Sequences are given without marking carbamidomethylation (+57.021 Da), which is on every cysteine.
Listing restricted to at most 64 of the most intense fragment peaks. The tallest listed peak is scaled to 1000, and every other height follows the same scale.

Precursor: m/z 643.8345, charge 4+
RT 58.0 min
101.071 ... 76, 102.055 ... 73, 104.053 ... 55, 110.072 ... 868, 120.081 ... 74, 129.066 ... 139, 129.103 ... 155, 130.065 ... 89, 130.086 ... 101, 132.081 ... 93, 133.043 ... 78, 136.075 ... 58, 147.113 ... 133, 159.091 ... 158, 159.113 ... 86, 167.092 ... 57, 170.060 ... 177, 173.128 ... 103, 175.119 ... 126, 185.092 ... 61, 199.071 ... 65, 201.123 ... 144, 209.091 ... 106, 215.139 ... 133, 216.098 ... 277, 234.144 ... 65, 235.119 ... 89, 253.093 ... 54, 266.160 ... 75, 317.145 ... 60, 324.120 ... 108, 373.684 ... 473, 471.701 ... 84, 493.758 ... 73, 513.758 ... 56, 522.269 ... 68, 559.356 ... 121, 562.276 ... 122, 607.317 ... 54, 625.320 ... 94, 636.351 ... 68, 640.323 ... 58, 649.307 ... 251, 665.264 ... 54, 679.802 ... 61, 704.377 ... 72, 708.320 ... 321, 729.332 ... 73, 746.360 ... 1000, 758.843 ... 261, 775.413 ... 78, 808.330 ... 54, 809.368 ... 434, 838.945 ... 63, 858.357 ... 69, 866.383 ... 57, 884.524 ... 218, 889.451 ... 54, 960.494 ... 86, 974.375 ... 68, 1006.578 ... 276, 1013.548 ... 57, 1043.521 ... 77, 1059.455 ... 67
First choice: QPDLTVCMEQVHKPHNVSAIIR
Probability: 0.60
Precursor neutral mass: 2571.309 Da
Peaks accounted for:
ion	m/z
a1	101.071
imm. E	102.055
imm. M	104.053
imm. H	110.072
imm. C(cam)	133.043
y1	175.119
b2-NH3	209.091
b3-NH3	324.120
y5	559.356
y16+++	640.323
y9	1006.578

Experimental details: Proteolysis was carried out with trypsin. Fragmentation was carried out by HCD, with Q Exactive HF as the instrument.